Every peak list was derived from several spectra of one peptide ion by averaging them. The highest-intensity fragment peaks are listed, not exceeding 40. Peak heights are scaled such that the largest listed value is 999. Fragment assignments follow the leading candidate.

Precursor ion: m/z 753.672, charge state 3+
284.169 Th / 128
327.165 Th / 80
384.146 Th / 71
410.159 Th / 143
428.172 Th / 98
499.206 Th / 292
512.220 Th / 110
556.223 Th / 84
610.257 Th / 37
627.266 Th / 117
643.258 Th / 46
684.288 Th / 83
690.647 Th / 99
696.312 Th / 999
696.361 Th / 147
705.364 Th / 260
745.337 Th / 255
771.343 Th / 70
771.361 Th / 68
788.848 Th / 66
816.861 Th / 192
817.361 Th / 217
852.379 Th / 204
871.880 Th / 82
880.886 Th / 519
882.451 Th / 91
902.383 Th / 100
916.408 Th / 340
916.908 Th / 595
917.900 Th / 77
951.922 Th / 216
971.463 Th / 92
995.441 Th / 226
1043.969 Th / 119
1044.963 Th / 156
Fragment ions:
- 284.169: y2+
- 643.258: y5+
- 771.361: y6+
- 971.463: y8+
- 816.861: y15++
- 852.379: y16++
- 880.886: y17++
- 916.408: y18++
- 951.922: y19++
- 995.441: y20++
- 1043.969: y21++
- 696.312: y21+++
- 428.172: b5+
- 499.206: b6+
- 556.223: b7+
- 627.266: b8+
- 684.288: b9+
- 871.880: y17-H2O++
- 410.159: b5-H2O+
- 327.165: internal PSAA
- 817.361: y15++ iso1
- 916.908: y18++ iso1
Best hit: GDPSAAGAGSGETTETVKEDDHK [0.99]
Mods: none | Elemental formula: C90H143N27O41 | Intensity explained: 76%

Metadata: Organism(s): Zea mays. Dissociation method: CID.